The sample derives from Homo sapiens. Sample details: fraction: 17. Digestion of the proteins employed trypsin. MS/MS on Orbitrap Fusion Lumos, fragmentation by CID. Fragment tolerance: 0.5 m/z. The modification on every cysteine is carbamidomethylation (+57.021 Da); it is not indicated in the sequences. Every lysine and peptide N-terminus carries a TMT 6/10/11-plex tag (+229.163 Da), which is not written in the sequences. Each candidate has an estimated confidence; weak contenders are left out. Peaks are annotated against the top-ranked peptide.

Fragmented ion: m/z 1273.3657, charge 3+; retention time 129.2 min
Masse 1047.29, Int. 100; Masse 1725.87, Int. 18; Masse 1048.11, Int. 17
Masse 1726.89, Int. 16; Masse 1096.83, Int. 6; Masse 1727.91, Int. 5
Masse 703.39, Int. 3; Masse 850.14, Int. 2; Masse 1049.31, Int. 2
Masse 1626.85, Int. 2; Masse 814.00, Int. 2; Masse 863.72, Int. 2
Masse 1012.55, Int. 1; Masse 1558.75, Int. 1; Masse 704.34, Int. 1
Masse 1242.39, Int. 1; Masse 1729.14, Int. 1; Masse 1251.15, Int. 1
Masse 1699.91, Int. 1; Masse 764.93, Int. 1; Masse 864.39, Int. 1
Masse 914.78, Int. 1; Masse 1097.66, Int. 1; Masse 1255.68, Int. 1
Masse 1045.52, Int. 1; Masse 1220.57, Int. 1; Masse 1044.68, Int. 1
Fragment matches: y14++ at 850.14; y18++ at 1047.29; y19++ +V at 1096.83; b4+ at 703.39; b14+ at 1725.87; b4+ M+1 at 704.34; b14+ M+1 at 1726.89
Likeliest peptide: M[Oxidation]NIVPIVNTNDAVVPPAEPNSDLQGVNVISVK [60%]